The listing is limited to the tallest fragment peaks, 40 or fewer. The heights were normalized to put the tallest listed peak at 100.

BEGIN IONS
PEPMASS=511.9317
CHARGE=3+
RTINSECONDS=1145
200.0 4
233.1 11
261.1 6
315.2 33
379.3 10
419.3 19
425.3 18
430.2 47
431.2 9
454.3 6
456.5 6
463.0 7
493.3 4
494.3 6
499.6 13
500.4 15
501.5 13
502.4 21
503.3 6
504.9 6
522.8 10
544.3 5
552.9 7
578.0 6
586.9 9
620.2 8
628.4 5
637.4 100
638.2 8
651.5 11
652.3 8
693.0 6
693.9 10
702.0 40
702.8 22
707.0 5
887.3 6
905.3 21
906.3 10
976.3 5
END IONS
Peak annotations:
  233.1 a2
  261.1 b2
  315.2 y6++
  425.3 y11+++
  430.2 y4
  431.2 y4 isotope
  463.0 y12+++
  522.8 y9++
  552.9 b9++
  586.9 y10++
  628.4 y11-H2O++
  637.4 y11++
  693.9 y12++
  905.3 b7
  906.3 b7 isotope
  976.3 b8
Best candidate: FLTQHYDAKPTGR (high)
Chemical formula: C69H104N20O20
Monoisotopic mass: 1532.7736 Da
Share of listed intensity explained: 55%
Bond coverage: 7 of 12
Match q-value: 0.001
Protein: Angiogenin-3 (Ang3, P97802)
Species: Mus musculus

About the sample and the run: Sample from Mus musculus. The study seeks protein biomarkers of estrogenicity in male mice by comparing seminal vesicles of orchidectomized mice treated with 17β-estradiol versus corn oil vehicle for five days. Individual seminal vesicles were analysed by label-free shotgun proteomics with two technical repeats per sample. Proteins were proteolysed with trypsin. Data were collected on LTQ Orbitrap Velos. Expect fragment mass errors of up to 0.5 m/z.